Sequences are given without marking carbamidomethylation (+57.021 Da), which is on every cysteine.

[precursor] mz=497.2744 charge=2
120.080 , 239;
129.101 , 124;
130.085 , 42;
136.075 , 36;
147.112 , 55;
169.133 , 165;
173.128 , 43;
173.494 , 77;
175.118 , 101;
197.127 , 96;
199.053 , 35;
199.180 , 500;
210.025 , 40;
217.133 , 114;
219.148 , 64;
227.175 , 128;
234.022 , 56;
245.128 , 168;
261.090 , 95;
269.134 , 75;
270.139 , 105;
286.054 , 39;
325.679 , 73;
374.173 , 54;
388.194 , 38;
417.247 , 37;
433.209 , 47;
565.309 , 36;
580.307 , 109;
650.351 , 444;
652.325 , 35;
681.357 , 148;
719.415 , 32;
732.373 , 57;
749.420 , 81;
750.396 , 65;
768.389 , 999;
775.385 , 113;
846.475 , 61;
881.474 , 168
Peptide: FPVPTYAAK (prob. 99%)
Monoisotopic mass: 992.5331 Da; Mass error: +1.1 ppm; Backbone bonds with an ion: 4 of 8; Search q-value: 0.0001; Source protein: Disintegrin and metalloproteinase domain-containing protein 9 (Adam9, Q61072); Protein's organism: Mus musculus; Precursor neutral mass: 992.534 Da
Marked peaks:
120.08  F immonium
129.10  y1-H2O+
130.09  y1-NH3+
136.08  Y immonium
147.11  y1+
217.13  a2+
245.13  b2+
325.68  y6++
433.21  int PTYA
650.35  y6+
749.42  y7+
846.48  y8+
Likely co-fragmented peptide: LLSTYLER, 2+, precursor 497.78. Ions: y1+ 175.12, b2+ 227.18, y3+ 417.25, y4+ 580.31, y5+ 681.36, y6+ 768.39, y7+ 881.47

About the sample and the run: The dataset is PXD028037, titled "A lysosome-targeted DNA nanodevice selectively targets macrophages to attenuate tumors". Material from Mus musculus was analysed. Proteins were subjected to digestion with trypsin. Setup: Orbitrap Fusion Lumos, HCD.